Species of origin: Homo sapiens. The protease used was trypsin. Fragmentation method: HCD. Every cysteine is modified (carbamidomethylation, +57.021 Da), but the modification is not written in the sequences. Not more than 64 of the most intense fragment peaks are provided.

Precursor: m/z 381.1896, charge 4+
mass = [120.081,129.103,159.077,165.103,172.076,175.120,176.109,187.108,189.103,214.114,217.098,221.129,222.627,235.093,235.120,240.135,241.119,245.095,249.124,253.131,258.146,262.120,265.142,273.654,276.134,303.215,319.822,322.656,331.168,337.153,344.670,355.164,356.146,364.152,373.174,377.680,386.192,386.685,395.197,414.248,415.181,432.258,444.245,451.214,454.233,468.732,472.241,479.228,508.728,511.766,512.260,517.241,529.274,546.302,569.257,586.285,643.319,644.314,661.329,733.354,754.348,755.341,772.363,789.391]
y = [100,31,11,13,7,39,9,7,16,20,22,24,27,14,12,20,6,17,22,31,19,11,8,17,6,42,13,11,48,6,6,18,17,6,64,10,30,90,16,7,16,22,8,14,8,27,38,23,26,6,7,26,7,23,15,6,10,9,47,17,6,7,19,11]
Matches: {"KEDVNFQDNEKR": "99%"}
Calculated mass: 1520.7219 Da; Cleavages seen: 10 of 11; Source protein: Serine/threonine-protein phosphatase 6 regulatory ankyrin repeat subunit A (ANKRD28, O15084); Protein positions: 31-42
Peak identities: [(120.081, "immonium F"), (175.120, "y(1)+"), (240.135, "b(2)-H2O+"), (241.119, "b(2)-NH3+"), (258.146, "b(2)+"), (262.120, "internal-NF"), (265.142, "y(4)-NH3++"), (273.654, "y(4)++"), (276.134, "internal-FQ"), (303.215, "y(2)+"), (322.656, "y(5)-NH3++"), (331.168, "y(5)++"), (355.164, "b(3)-H2O+"), (356.146, "b(3)-NH3+"), (373.174, "b(3)+"), (386.192, "y(6)-H2O++"), (386.685, "y(6)-NH3++"), (395.197, "y(6)++"), (414.248, "y(3)-H2O+"), (432.258, "y(3)+"), (444.245, "a(4)+"), (454.233, "b(4)-H2O+"), (468.732, "y(7)++"), (472.241, "b(4)+"), (517.241, "y(8)-NH3++"), (529.274, "y(4)-NH3+"), (546.302, "y(4)+"), (569.257, "b(5)-NH3+"), (586.285, "b(5)+"), (643.319, "y(5)-H2O+"), (661.329, "y(5)+"), (733.354, "b(6)+"), (772.363, "y(6)-NH3+"), (789.391, "y(6)+")]